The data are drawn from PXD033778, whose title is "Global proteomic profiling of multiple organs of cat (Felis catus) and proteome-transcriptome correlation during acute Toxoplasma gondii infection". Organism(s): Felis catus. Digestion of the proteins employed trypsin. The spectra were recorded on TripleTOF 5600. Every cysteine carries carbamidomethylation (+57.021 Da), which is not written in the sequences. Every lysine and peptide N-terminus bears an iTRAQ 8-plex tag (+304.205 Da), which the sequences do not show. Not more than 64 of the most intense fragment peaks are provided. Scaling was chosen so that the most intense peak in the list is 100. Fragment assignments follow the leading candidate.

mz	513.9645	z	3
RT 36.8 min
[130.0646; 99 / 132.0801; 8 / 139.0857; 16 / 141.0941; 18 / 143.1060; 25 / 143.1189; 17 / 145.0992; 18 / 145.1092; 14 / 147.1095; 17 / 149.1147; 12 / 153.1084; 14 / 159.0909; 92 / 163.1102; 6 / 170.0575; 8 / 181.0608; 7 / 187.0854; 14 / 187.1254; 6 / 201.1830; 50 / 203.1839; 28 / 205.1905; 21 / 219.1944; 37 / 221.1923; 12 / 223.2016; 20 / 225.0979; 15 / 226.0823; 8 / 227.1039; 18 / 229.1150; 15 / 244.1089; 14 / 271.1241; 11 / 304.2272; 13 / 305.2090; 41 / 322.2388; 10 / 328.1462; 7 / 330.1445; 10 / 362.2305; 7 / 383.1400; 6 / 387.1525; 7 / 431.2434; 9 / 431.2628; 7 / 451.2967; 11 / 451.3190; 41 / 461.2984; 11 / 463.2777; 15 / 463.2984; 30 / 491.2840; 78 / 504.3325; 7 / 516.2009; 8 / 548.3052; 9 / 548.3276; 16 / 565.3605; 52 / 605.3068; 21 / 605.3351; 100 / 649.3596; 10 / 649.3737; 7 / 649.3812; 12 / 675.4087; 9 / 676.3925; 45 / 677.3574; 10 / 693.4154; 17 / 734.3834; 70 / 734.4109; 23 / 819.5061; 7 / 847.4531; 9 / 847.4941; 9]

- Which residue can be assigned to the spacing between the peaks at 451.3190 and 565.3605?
  That is a gap of 114.0415, so it matches asparagine (N) (residue mass 114.0429).

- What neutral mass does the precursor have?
  1538.872 Da; that is (m/z − 1.00728) times 3.

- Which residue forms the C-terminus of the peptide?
  Lysine (K)

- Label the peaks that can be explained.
  y1 (451.3190) | y2 (565.3605) | y3 (693.4154) | b1 (491.2840) | b2 (677.3574) | b3 (734.3834) | y2-NH3 (548.3276) | y3-H2O (675.4087) | y3-NH3 (676.3925) | a1 (463.2984) | a2 (649.3737) | W immonium (159.0909) | intact tag (305.2090)

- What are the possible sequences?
  WWGLQNK
Estimated probability: 0.95

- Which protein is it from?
  Phosphatidylinositol transfer protein alpha isoform (PITPNA, A0ABI8ALP5), residues 203 to 209.

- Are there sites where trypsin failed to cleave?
  No, none.

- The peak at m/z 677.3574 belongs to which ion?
  m/z 677.3574 corresponds to b2, i.e. the first 2 residues (WW), charge 1+.

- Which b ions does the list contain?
  b1, b2 and b3.